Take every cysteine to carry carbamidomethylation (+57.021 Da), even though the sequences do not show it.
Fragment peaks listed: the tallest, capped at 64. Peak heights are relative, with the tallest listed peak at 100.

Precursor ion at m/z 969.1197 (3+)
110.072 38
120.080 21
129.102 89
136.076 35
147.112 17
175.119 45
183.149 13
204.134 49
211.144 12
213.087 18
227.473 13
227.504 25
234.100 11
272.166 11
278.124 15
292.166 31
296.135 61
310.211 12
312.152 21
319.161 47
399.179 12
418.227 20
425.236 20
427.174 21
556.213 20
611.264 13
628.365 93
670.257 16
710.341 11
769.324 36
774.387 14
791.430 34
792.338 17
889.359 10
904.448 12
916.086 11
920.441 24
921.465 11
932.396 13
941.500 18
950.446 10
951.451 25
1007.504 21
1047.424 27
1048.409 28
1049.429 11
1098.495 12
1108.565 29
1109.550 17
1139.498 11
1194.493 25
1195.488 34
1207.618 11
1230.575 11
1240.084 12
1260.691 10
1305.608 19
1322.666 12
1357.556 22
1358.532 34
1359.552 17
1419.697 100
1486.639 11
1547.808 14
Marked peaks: 147.11 y1, 204.13 y2, 319.16 y3, 418.23 y4, 628.37 y6, 791.43 y7, 1007.50 y9, 1108.57 y10, 1207.62 y11, 1322.67 y12, 1419.70 y13, 710.34 y13++, 1547.81 y14, 774.39 y14++, 296.14 b3, 427.17 b4, 556.21 b5, 670.26 b6, 769.32 b7, 932.40 b8, 1047.42 b9, 1194.49 b10, 1357.56 b11, 129.10 y1-H2O, 1305.61 y12-NH3, 1109.55 y19-NH3++, 1230.58 y21-H2O++, 278.12 b3-H2O, 399.18 a4, 183.15 internal PL-CO, 211.14 internal PL, 213.09 internal PD, 292.17 internal YK, 310.21 internal PLV, 425.24 internal PLVD, 110.07 immonium H, 120.08 immonium F, 136.08 immonium Y, 1195.49 b10 isotope
Assignment: GTHMENVYDFYKPDVTSEYPLVDGK picked at isotope +1, tentative, 40% or other, tentative, 60%
Measured neutral mass: 2904.337 Da (M+1 peak)

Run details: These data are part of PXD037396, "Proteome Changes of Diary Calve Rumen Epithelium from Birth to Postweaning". Species: Bos taurus. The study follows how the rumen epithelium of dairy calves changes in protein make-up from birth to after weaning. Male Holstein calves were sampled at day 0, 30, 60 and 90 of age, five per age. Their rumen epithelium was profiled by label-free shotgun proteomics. Sample details: strain: Holstein; material: rumen epithelium. Digestion protease: trypsin. Acquired on Q Exactive HF with HCD.